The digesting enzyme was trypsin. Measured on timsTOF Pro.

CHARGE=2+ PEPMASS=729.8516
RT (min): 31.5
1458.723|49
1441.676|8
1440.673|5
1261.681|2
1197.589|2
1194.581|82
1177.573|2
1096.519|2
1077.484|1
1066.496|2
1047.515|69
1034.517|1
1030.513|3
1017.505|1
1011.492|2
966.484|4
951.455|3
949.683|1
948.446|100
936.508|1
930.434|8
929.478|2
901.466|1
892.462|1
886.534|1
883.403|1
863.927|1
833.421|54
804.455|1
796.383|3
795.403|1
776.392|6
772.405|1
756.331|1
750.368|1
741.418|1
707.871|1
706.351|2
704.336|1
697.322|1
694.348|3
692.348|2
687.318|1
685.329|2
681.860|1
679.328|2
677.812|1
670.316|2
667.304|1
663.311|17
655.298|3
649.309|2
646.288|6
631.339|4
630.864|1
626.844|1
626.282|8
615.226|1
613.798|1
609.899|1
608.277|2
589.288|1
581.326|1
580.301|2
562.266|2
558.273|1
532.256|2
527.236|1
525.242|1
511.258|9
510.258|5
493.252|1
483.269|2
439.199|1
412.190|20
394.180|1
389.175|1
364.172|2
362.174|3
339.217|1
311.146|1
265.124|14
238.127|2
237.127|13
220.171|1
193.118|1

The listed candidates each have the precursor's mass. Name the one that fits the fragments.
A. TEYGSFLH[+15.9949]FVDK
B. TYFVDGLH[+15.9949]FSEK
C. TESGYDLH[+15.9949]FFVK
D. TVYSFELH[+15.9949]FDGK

The peptide is TYFVDGLH[+15.9949]FSEK (B). Series b and y, matched ions: 1 for A, 13 for B, 1 for C and 1 for D.

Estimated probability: 0.90
Ion assignments: 510.26 = y4+, 663.31 = y5+, 776.39 = y6+, 833.42 = y7+, 948.45 = y8+, 1047.52 = y9+, 1194.58 = y10+, 679.33 = y11++, 412.19 = b3+, 511.26 = b4+, 626.28 = b5+, 796.38 = b7+, 1096.52 = b9+, 646.29 = y5-NH3+, 930.43 = y8-H2O+, 1177.57 = y10-NH3+, 589.29 = y10-NH3++, 670.32 = y11-H2O++, 394.18 = b3-H2O+, 493.25 = b4-H2O+, 608.28 = b5-H2O+, 237.13 = a2+, 362.17 = int(FVD), 439.20 = int(DGLH[+15.9949])